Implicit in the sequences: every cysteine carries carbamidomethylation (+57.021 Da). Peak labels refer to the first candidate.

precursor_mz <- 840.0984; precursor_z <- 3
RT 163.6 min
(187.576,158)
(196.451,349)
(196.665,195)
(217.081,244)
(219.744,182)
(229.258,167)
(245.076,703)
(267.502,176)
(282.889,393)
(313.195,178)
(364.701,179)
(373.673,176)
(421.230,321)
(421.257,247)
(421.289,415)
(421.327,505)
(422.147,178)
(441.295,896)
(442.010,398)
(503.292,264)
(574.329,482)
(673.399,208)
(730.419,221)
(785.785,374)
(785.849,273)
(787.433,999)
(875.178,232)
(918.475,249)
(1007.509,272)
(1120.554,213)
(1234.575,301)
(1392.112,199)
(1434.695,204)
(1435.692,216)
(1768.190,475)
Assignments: {"y_8": 787.433, "b_2": 245.076, "y_5": 574.329, "y_12": 1234.575, "y_4": 503.292, "y_9": 918.475, "a_2": 217.081, "y_7": 730.419, "y_14 M+1": 1435.692, "y_6": 673.399, "y_14": 1434.695}
Sequence: DELGASAILTISLDNSMGGVATQVR (prob. 90%)
Modifications: none; Calculated mass: 2517.2745 Da; Mass error: -0.4 ppm; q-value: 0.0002; Protein match: Scinderin like a (scinla, A0A671V506); Residues: 444-468; Species: Sparus aurata; Stretches of unproven order: D1-E2, L3-I11, S12-L13, D14-S16, T22-R25

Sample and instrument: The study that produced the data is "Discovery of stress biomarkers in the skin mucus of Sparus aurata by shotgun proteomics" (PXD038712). The sample was prepared from Sparus aurata. The protein sample was treated with trypsin for digestion. For these measurements the instrument was Q Exactive.